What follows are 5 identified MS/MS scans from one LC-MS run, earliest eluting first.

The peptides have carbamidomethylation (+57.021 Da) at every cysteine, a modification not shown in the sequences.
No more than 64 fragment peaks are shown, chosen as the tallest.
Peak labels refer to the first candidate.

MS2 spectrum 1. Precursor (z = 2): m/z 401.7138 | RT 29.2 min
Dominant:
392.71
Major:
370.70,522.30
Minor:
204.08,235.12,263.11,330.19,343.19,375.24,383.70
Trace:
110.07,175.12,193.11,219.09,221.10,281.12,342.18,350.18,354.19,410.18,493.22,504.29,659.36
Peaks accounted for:
* 110.07 = imm. H
* 175.12 = y1
* 263.11 = b2-H2O
* 281.12 = b2
* 330.19 = y5(2+)
* 375.24 = y3
* 392.71 = parent-H2O(2+)
* 410.18 = b3-H2O
* 504.29 = y4-H2O
* 522.30 = y4
* 659.36 = y5
Match: [Acetyl]-THFTVR
Chance of being right: 0.98
Share of listed intensity explained: 73% | From protein: Large ribosomal subunit protein bL12m (MRPL12, P52815) | Order not fixed by the main ion series: T4-V5

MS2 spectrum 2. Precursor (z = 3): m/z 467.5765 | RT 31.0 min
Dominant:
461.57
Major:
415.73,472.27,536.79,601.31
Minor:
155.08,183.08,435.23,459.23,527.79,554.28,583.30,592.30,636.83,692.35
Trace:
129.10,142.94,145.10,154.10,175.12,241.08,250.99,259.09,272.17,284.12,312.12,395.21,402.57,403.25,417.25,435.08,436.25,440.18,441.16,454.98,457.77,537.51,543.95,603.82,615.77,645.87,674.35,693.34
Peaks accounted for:
* 175.12 = y1
* 183.08 = b2-NH3
* 241.08 = internal-EE-H2O
* 259.09 = internal-EE
* 312.12 = b3-NH3
* 415.73 = y6(2+)
* 417.25 = y3
* 440.18 = b4-H2O
* 441.16 = b4-NH3
* 461.57 = parent-H2O(3+)
* 472.27 = y7(2+)
* 527.79 = y8-H2O(2+)
* 536.79 = y8(2+)
* 592.30 = y9-H2O(2+)
* 601.31 = y9(2+)
* 636.83 = y10(2+)
* 674.35 = y5
Match: QAEELREQLER
Chance of being right: 0.99
Share of listed intensity explained: 73% | From protein: Centrosomal protein of 131 kDa (CEP131, Q9UPN4) | Order not fixed by the main ion series: E7-Q8, L9-E10

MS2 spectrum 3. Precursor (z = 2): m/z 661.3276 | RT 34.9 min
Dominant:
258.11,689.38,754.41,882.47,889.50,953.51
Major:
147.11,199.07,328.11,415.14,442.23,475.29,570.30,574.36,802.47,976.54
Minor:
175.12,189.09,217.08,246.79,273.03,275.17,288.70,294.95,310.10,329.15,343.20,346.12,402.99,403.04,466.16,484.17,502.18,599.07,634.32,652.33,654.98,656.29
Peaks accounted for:
* 147.11 = y1
* 189.09 = a2
* 199.07 = b2-H2O
* 217.08 = b2
* 275.17 = y2
* 328.11 = b3-H2O
* 346.12 = b3
* 415.14 = b4-H2O
* 475.29 = y4
* 502.18 = b5-H2O
* 574.36 = y5
* 652.33 = parent-H2O(2+)
* 689.38 = y6
* 802.47 = y7
* 889.50 = y8
* 976.54 = y9
Match: ESESSLDVSLQK
Chance of being right: 0.99
Share of listed intensity explained: 49% | From protein: Centrosomal P4.1-associated protein (CPAP, Q9HC77) | Order not fixed by the main ion series: E1-S2, S9-L10

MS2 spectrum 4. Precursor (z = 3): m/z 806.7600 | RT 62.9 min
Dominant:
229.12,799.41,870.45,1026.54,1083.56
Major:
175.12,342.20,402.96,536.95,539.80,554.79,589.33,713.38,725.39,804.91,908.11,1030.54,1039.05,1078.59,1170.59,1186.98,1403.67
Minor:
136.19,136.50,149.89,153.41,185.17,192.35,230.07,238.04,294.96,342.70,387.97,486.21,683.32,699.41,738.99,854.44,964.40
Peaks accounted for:
* 175.12 = y1
* 229.12 = b2
* 342.20 = b3
* 799.41 = y6
* 870.45 = y7
* 1026.54 = y9
* 1030.54 = y20-NH3(2+)
* 1039.05 = y20(2+)
* 1078.59 = b10
* 1083.56 = y10
* 1170.59 = y11
Match: DLLPQNNAVLVASGGVASNFYIR
Chance of being right: 0.90
Share of listed intensity explained: 56% | From protein: tRNA N6-adenosine threonylcarbamoyltransferase, mitochondrial (OSGEPL1, Q9H4B0) | Order not fixed by the main ion series: D1-L2, P4-L10, V11-A12, G15-V16, S18-I22

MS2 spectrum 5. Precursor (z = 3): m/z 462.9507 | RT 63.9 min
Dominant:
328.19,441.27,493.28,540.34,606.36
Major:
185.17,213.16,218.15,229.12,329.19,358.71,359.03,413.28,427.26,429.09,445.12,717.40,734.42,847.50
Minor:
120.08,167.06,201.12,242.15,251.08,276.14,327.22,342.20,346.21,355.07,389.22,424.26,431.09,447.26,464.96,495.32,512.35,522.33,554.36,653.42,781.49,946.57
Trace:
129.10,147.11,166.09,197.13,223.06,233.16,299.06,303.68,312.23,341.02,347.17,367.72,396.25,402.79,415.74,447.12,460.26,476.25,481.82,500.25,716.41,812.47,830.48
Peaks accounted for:
* 120.08 = imm. F
* 129.10 = y1-H2O
* 147.11 = y1
* 185.17 = a2
* 201.12 = y2-NH3
* 213.16 = b2
* 218.15 = y2
* 229.12 = internal-LD
* 242.15 = internal-LQ
* 276.14 = internal-FQ
* 303.68 = y5(2+)
* 328.19 = b3
* 329.19 = y3-NH3
* 342.20 = internal-LDL
* 346.21 = y3
* 347.17 = internal-FQA
* 367.72 = y6(2+)
* 389.22 = internal-QLF
* 413.28 = a4
* 415.74 = y7-NH3(2+)
* 424.26 = y7(2+)
* 441.27 = b4
* 460.26 = internal-LFQA
* 476.25 = y4-NH3
* 493.28 = y4
* 512.35 = a5
* 522.33 = b5-H2O
* 540.34 = b5
* 606.36 = y5
* 653.42 = b6
* 717.40 = y6-NH3
* 734.42 = y6
* 830.48 = y7-NH3
* 847.50 = y7
* 946.57 = y8
Match: VLDLVLQLFQAK
Chance of being right: 0.99
Share of listed intensity explained: 74% | From protein: DNA-directed RNA polymerase, mitochondrial (POLRMT, O00411) | Order not fixed by the main ion series: V1-L2

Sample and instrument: The specimen is from Homo sapiens. Proteins were proteolysed with trypsin. Peptide fragmentation: HCD.